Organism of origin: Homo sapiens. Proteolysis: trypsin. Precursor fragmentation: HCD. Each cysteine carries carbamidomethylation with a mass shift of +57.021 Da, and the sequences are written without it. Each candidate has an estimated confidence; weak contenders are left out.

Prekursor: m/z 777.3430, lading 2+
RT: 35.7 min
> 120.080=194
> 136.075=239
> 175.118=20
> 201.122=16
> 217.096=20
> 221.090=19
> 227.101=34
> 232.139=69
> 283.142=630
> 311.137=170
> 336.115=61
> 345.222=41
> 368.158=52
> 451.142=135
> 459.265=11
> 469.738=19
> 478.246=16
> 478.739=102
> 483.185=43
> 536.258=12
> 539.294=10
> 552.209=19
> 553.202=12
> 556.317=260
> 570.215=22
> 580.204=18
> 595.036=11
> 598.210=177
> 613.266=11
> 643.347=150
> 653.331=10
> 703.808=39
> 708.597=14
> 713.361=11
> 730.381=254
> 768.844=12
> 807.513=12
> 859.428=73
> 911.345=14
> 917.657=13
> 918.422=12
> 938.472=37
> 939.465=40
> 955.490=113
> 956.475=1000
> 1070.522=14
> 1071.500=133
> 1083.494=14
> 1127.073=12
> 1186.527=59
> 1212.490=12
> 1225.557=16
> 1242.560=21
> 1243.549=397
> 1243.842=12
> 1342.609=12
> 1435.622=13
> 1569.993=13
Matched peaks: 956.475 [y9]; 283.142 [a2]; 1243.549 [y12]; 556.317 [y5]; 730.381 [y7]; 136.075 [imm(Y)]; 120.080 [imm(F)]; 598.210 [b5]; 311.137 [b2]; 643.347 [y6]; 451.142 [internal-YGDD]; 1071.500 [y10]; 478.739 [y9++]; 859.428 [y8]; 232.139 [y2]; 336.115 [internal-YGD]; 1186.527 [y11]; 368.158 [b3]; 483.185 [b4]; 345.222 [y3]; 703.808 [y13++]; 938.472 [y9-H2O]; 227.101 [internal-PQ[Deamidated]]; 570.215 [a5]; 175.118 [y1]; 469.738 [y9-H2O++]; 221.090 [internal-YG]; 580.204 [b5-H2O]; 911.345 [b8]; 536.258 [y10++]; 613.266 [y12-H2O++]; 459.265 [y4]; 539.294 [y5-NH3]
Proposed sequence: FYGDDPQ[Deamidated]SSPNLGR, probability 99%
Modifications: deamidation on Q7
Formula: C67H96N18O25
Error: -5.1 ppm
Neutral mass: 1552.671 Da
Order taken from the database: none